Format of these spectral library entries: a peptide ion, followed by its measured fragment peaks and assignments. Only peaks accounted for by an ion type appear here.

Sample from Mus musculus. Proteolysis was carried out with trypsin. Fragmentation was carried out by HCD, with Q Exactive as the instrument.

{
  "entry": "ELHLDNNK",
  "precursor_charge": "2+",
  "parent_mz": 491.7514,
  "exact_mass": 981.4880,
  "masses": [84.045, 84.081, 86.097, 87.056, 102.055, 110.071, 129.102, 130.086, 147.113, 215.139, 223.155, 244.129, 251.150, 261.155, 362.182, 366.177, 370.688, 375.198, 380.193, 473.195, 475.268, 482.746, 590.294, 603.309, 608.303, 722.348, 740.365, 819.364],
  "heights": [7, 68, 29, 11, 9, 100, 82, 18, 32, 35, 13, 6, 19, 10, 39, 6, 47, 12, 22, 4, 7, 8, 8, 23, 5, 4, 10, 4],
  "label": ["imm. E-H2O", "imm. K-NH3", "imm. L/I", "imm. N", "a_1", "imm. H", "y_1-H2O", "y_1-NH3", "y_1", "a_2", "LH-CO internal", "y_2-NH3", "LH internal", "y_2", "b_3-H2O", "HLD internal", "y_6²⁺", "y_3", "b_3", "y_4-NH3", "b_4-H2O", "precursor-H2O²⁺", "b_5-H2O", "y_5", "b_5", "b_6", "y_6", "b_7-NH3"]
}
Probability: 99%

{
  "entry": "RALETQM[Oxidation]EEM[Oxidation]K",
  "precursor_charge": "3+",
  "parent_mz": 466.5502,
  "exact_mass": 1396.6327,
  "masses": [101.071, 102.055, 129.102, 130.086, 147.112, 211.118, 212.102, 228.145, 230.113, 230.149, 259.074, 277.085, 277.157, 294.147, 313.234, 341.229, 388.117, 405.180, 406.127, 423.188, 442.276, 470.271, 488.234, 534.221, 543.324, 552.232, 553.308, 571.320, 635.269, 671.381, 681.366, 699.268, 699.376],
  "heights": [25, 42, 67, 24, 25, 7, 8, 25, 7, 20, 10, 13, 11, 30, 29, 80, 9, 10, 8, 8, 33, 100, 14, 11, 15, 18, 35, 22, 36, 8, 8, 17, 18],
  "label": ["imm. Q", "imm. E", "y_1-H2O", "y_1-NH3", "y_1", "b_2-NH3", "TQ-H2O internal", "b_2", "TQ internal", "y_2-CH4SO", "M[Oxidation]E-H2O internal", "M[Oxidation]E internal", "b_5-H2O²⁺", "y_2", "a_3", "b_3", "M[Oxidation]EE-H2O internal", "y_3-H2O", "M[Oxidation]EE internal", "y_3", "a_4", "b_4", "b_8²⁺", "y_4-H2O", "a_5", "y_4", "b_5-H2O", "b_5", "y_5-CH4SO", "a_6", "b_6-H2O", "y_5", "b_6"]
}
Probability: 99%

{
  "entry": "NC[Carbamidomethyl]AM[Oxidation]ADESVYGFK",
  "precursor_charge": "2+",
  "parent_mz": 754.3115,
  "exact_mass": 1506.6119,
  "masses": [120.081, 129.102, 130.085, 133.042, 136.075, 147.112, 204.079, 219.079, 232.074, 245.076, 247.085, 258.054, 275.080, 276.168, 294.180, 328.106, 329.090, 332.107, 346.117, 351.201, 379.109, 493.150, 514.264, 613.331, 700.363, 722.309, 811.391, 829.406, 926.422, 944.432, 1015.469, 1098.506, 1162.500, 1169.541, 1233.544],
  "heights": [19, 44, 15, 14, 19, 43, 13, 15, 13, 6, 19, 18, 100, 10, 18, 6, 21, 6, 56, 50, 6, 13, 76, 17, 30, 11, 8, 35, 7, 48, 73, 39, 31, 45, 23],
  "label": ["imm. F", "y_1-H2O", "y_1-NH3", "imm. C(cam)", "imm. Y", "y_1", "C[Carbamidomethyl]A-CO internal", "AM[Oxidation] internal", "C[Carbamidomethyl]A internal", "DE internal", "a_2", "b_2-NH3", "b_2", "y_2-H2O", "y_2", "b_3-H2O", "b_3-NH3", "DES internal", "b_3", "y_3", "C[Carbamidomethyl]AM[Oxidation] internal", "b_4", "y_4", "y_5", "y_6", "precursor-CH4SO²⁺", "y_7-H2O", "y_7", "y_8-H2O", "y_8", "y_9", "y_10-CH4SO", "y_10", "y_11-CH4SO", "y_11"]
}
Probability: 99%